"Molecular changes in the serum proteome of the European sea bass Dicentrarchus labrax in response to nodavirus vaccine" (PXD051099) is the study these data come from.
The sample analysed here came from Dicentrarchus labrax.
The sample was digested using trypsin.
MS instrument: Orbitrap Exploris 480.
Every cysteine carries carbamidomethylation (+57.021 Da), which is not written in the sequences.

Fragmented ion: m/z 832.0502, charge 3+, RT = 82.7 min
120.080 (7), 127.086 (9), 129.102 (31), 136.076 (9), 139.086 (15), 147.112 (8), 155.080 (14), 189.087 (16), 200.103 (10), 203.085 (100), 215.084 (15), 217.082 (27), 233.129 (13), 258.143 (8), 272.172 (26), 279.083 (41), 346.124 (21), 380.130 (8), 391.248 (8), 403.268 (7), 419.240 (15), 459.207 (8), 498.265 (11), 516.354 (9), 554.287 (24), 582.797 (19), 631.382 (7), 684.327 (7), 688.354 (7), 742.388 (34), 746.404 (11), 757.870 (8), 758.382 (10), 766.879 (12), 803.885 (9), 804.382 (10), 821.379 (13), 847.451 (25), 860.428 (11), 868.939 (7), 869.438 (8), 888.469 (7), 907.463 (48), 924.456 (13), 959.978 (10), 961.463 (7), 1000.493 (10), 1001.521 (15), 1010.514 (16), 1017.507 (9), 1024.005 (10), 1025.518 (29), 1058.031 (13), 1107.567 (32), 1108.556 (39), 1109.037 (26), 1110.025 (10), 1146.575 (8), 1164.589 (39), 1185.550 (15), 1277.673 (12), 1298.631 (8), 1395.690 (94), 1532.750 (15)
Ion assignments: 272.17 y2 +PR, 498.27 y4 +PE, 742.39 y6 +PF, 1025.52 y8 +PW, 1185.55 y9 +C, 1298.63 y10 +I, 1395.69 y11 +P, 1532.75 y12 +H, 766.88 y12++, 907.46 y15++ +PAL, 1000.49 y17++ +AD, 279.08 b2 +MM[+15.9949], 380.13 b3 +T, 757.87 y12-H2O++, 215.08 b2-CH4SO, 419.24 PALH internal, 120.08 imm(F)
Proposed sequence: MM[+15.9949]TDADPALHPICPWPFPEPR - 65% or M[+15.9949]MTDADPALHPICPWPFPEPR - 35%
From protein: Cystatin fetuin-A-type domain-containing protein (ahsg1, A0A8P4FWC9)